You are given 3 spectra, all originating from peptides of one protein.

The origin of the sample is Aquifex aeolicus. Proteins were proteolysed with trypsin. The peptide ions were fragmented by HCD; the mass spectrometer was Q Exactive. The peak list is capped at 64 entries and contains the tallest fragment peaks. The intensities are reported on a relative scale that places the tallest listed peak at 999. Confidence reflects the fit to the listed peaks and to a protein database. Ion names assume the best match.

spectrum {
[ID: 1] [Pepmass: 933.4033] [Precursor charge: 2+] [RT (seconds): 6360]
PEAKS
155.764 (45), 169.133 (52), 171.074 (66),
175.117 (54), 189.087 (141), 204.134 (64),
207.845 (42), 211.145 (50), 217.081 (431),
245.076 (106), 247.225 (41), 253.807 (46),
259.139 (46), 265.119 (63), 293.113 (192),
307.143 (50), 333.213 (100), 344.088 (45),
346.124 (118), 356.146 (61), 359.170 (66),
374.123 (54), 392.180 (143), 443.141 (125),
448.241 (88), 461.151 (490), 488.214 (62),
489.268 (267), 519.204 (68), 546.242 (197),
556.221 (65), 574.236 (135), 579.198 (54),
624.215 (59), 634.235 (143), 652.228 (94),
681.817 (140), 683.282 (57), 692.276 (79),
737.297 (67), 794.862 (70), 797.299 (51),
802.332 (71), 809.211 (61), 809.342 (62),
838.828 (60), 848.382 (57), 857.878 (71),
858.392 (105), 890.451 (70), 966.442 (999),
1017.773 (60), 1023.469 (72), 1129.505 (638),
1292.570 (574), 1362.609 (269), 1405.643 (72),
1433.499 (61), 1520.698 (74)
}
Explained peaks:
189.087  a2
217.081  b2
245.076  int(ED)
265.119  int(EY-CO)
293.113  int(EY)
333.213  y3
346.124  b3
356.146  int(PEE)
374.123  int(EED)
392.180  int(DIY)
443.141  b4-H2O
448.241  y4
461.151  b4
546.242  a5
556.221  b5-H2O
574.236  b5
634.235  int(PEEYD)
737.297  b6
966.442  y8
1129.505  y9
1292.570  y10
1405.643  y11
Candidate sequences:
* SEEDIYYPEEYDSVK (prob. 0.99)

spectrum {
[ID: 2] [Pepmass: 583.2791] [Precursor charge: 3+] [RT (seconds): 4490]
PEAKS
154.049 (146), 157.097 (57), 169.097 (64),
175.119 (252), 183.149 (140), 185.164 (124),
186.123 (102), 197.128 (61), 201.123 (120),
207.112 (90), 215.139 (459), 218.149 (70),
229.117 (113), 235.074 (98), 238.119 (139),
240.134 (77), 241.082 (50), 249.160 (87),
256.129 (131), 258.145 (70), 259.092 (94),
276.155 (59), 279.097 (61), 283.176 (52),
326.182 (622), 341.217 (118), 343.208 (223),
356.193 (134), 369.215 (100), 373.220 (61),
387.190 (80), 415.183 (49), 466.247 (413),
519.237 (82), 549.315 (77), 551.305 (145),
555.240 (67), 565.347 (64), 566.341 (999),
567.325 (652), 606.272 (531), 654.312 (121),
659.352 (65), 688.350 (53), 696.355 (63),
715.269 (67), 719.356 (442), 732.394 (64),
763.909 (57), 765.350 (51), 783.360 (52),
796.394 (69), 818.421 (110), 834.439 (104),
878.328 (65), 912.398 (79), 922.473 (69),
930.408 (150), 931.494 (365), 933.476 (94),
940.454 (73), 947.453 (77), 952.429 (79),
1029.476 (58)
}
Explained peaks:
240.134  b2-H2O
258.145  b2
276.155  y2
387.190  b3
415.183  int(EEGV)
519.237  y4
555.240  b5-H2O
606.272  y5
654.312  b6-H2O
719.356  y6
783.360  b7-H2O
818.421  y7
912.398  b8-H2O
930.408  b8
947.453  y8
1029.476  b9
Candidate sequences:
* EKEEGVEEVLSNEEK (prob. 0.99)

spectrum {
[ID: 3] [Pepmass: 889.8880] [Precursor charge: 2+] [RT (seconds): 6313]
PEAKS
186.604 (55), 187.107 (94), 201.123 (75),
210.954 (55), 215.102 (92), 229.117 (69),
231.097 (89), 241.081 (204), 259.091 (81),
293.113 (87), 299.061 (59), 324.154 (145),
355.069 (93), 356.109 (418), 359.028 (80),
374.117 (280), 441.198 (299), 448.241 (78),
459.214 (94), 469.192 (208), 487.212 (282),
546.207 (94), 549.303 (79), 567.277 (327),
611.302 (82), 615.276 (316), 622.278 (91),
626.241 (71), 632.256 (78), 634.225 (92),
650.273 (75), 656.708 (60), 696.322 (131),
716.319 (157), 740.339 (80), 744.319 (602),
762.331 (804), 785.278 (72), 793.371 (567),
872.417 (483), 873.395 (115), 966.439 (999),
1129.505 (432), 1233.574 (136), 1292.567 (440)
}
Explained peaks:
187.107  int(SV)
201.123  int(DI-CO)
229.117  int(DI)
231.097  a2
241.081  b2-H2O
259.091  b2
293.113  int(EY)
356.109  b3-H2O
374.117  b3
448.241  y4
469.192  b4-H2O
487.212  b4
611.302  y5
632.256  b5-H2O
650.273  b5
740.339  y6
966.439  y8
1129.505  y9
1292.567  y10
Candidate sequences:
* EEDIYYPEEYDSVK (prob. 0.99)

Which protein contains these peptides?
Uncharacterized protein (aq_374, O66697).

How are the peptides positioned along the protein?
SEEDIYYPEEYDSVK (141-155), EEDIYYPEEYDSVK (142-155), EKEEGVEEVLSNEEK (224-238).

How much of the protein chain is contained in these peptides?
That is 30 of 357 residues, so 8%.